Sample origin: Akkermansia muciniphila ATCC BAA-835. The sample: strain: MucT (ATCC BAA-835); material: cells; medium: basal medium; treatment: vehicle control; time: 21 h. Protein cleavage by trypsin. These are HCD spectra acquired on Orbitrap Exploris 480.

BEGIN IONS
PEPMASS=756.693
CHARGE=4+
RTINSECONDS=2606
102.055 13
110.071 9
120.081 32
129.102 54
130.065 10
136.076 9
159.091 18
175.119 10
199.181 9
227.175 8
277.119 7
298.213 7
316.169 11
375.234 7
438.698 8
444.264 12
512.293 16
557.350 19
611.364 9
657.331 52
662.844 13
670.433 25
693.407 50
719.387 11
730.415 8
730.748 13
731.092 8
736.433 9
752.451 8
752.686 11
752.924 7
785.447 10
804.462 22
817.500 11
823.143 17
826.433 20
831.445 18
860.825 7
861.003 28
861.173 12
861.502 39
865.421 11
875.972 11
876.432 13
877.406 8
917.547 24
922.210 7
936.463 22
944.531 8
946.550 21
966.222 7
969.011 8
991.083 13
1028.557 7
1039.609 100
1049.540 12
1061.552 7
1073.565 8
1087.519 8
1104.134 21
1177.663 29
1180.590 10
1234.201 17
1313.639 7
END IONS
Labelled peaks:
| m/z | ion |
|---|---|
| 102.06 | Imm-E |
| 110.07 | Imm-H |
| 120.08 | Imm-F |
| 136.08 | Imm-Y |
| 175.12 | y1 |
| 199.18 | LI-CO internal |
| 227.18 | LI internal |
| 277.12 | FE internal |
| 298.21 | ALI internal |
| 316.17 | MAL internal |
| 375.23 | y3 |
| 444.26 | b4 |
| 512.29 | y4 |
| 557.35 | b5 |
| 611.36 | y5 |
| 670.43 | b6 |
| 693.41 | y17+++ |
| 736.43 | y18+++ |
| 785.45 | y19+++ |
| 804.46 | y13++ |
| 817.50 | b7 |
| 823.14 | y20+++ |
| 831.45 | y7 |
| 860.83 | y21+++ |
| 861.00 | y14++ |
| 861.50 | y14++ iso1 |
| 917.55 | y15++ |
| 922.21 | y23+++ |
| 944.53 | y8 |
| 946.55 | b8 |
| 991.08 | y16++ |
| 1039.61 | y17++ |
| 1073.57 | y9 |
| 1104.13 | y18++ |
| 1177.66 | y19++ |
| 1234.20 | y20++ |
Leading candidate: KMALILFEPFIIHRLKELGYVHTVR
How sure: 99%
Modifications: none
Formula: C144H231N37O32S
Intensity explained: 63%
Bonds covered: 17 of 24
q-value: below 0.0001
Protein's organism: Akkermansia muciniphila
Neutral mass: 3022.743 Da
Order not fixed by the main ion series: K1-M2, A3-L4, H13-K16, G19-Y20, T23-V24